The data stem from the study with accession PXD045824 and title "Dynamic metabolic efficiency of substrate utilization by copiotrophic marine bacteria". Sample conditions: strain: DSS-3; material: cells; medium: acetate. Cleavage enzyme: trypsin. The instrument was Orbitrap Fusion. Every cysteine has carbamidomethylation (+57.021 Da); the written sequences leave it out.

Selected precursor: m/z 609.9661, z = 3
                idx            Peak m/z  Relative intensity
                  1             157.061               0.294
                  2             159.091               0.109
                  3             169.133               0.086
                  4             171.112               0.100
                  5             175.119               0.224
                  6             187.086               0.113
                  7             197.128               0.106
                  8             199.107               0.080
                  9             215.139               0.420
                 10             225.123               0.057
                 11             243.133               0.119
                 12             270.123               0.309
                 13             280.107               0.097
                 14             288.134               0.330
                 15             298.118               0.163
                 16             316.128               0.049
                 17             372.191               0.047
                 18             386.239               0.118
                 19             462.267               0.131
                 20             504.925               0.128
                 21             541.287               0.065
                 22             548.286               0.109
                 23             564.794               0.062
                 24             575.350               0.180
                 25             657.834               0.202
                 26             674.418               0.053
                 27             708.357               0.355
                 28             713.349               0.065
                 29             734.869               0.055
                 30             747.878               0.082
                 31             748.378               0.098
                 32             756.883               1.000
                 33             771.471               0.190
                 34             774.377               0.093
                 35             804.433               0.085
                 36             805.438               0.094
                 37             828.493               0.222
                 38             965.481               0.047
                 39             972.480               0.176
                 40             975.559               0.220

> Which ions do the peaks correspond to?
175.119 -> y1+; 548.286 -> y4+; 774.377 -> y6+; 972.480 -> y8+; 564.794 -> y9++; 657.834 -> y10++; 708.357 -> y11++; 756.883 -> y12++; 504.925 -> y12+++; 316.128 -> b2+; 747.878 -> y12-H2O++; 298.118 -> b2-H2O+; 288.134 -> a2+; 171.112 -> internal-PT-CO; 199.107 -> internal-PT; 541.287 -> internal-PTWR; 159.091 -> imm W; 748.378 -> y12-H2O++ iso1

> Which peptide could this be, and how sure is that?
* EWPTWRPTPEMIER	very high
Probable co-eluting peptide: EIFGPVLSTVR (2+, m/z 609.35): 243.133 -> b2+; 462.267 -> y4+; 575.350 -> y5+; 674.418 -> y6+; 771.471 -> y7+; 828.493 -> y8+; 975.559 -> y9+